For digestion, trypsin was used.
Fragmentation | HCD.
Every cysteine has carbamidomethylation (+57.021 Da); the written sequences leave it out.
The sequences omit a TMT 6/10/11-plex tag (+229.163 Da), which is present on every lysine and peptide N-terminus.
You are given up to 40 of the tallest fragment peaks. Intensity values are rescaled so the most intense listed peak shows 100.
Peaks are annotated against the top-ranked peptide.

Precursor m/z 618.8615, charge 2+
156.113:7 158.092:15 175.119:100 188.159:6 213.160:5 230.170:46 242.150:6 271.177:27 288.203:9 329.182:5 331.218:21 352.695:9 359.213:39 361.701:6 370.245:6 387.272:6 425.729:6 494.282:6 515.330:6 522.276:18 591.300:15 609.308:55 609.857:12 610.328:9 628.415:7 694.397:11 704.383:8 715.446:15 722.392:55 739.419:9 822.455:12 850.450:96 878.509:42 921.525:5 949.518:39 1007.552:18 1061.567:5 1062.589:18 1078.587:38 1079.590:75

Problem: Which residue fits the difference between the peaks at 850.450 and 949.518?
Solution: Gap: 99.068 | Match: valine (V) | Residue mass: 99.068

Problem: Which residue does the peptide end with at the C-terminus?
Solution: Arginine, i.e. R.

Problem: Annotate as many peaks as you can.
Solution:
158.092 y1-NH3+
175.119 y1+
213.160 int VL
230.170 whole tag
242.150 int LQ
271.177 y2-NH3+
288.203 y2+
329.182 int SLQ
331.218 a1+
359.213 b1+
370.245 y3-NH3+
387.272 y3+
494.282 a2+
515.330 y4+
522.276 b2+
591.300 b3-H2O+
609.308 b3+
609.857 prec-H2O++
628.415 y5+
694.397 a4+
704.383 b4-H2O+
715.446 y6+
722.392 b4+
822.455 a5+
850.450 b5+
878.509 y7+
921.525 a6+
949.518 b6+

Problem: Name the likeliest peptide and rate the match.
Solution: EYSLQVLR (0.99)

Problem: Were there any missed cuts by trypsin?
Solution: None present.

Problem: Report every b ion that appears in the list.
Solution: b1, b2, b3, b4, b5 and b6.